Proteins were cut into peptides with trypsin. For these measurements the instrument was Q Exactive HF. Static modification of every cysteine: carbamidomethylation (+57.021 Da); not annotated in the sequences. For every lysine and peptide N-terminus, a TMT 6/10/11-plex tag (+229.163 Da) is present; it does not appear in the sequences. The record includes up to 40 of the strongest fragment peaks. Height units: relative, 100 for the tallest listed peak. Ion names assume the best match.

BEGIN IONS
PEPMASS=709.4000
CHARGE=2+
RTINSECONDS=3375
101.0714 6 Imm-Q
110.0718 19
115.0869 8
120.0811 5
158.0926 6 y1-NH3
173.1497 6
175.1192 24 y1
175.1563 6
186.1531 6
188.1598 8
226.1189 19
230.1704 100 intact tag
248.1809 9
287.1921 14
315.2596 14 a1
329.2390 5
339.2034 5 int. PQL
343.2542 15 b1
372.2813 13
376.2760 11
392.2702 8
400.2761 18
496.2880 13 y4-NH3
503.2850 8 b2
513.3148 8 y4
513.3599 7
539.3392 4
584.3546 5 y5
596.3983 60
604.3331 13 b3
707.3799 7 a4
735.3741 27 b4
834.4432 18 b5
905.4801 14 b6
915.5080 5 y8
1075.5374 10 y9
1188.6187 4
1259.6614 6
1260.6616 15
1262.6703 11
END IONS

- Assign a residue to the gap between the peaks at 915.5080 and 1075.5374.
  The residue mass of cysteine (C) with carbamidomethylation is 160.0306, which matches the gap of 160.0294.

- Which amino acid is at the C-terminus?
  Arginine (R)

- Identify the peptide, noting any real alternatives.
  LCTMVAPQLR
Estimated confidence: high, 99%

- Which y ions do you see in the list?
  y1, y4, y5, y8 and y9.